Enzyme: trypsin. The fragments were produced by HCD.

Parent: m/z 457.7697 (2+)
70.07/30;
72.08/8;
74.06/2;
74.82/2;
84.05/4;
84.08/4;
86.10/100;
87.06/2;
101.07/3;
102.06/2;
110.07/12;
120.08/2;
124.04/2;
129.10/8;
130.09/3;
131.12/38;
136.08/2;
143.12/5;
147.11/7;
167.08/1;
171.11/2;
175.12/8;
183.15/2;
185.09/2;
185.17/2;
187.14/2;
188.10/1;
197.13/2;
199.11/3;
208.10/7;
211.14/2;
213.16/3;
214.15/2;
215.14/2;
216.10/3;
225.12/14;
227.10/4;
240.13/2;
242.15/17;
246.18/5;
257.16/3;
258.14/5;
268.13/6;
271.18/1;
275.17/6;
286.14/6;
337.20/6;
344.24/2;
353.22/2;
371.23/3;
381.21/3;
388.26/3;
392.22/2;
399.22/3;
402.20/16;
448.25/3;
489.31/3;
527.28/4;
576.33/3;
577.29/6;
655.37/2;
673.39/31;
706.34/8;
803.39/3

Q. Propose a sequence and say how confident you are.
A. {"LQPSTIQK": "confident"}

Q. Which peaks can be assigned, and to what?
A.
| m/z | ion |
|---|---|
| 86.10 | imm. L/I |
| 673.39 | y6 |
| 70.07 | imm. P |
| 242.15 | b2 |
| 225.12 | b2-17 |
| 129.10 | y1-18 |
| 147.11 | y1 |
| 337.20 | y6^2+ |
| 286.14 | int(PST) |
| 275.17 | y2 |
| 268.13 | int(PST-18) |
| 258.14 | y2-17 |
| 84.05 | imm. Q-17 |
| 84.08 | imm. K-17 |
| 527.28 | b5 |
| 371.23 | y3-17 |
| 576.33 | y5 |
| 257.16 | y2-18 |
| 101.07 | imm. Q |
| 388.26 | y3 |
| 399.22 | int(PSTI) |
| 130.09 | y1-17 |
| 489.31 | y4 |
| 214.15 | a2 |
| 185.09 | int(PS) |
| 392.22 | y7-18^2+ |
| 655.37 | y6-18 |
| 215.14 | int(TI) |
| 74.06 | imm. T |
| 197.13 | int(TI-18) |
| 187.14 | int(TI-28) |
| 167.08 | int(PS-18) |

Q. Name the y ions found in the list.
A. y1, y2, y3, y4, y5 and y6.

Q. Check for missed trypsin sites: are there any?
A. The peptide contains none.

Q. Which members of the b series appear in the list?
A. b2 and b5.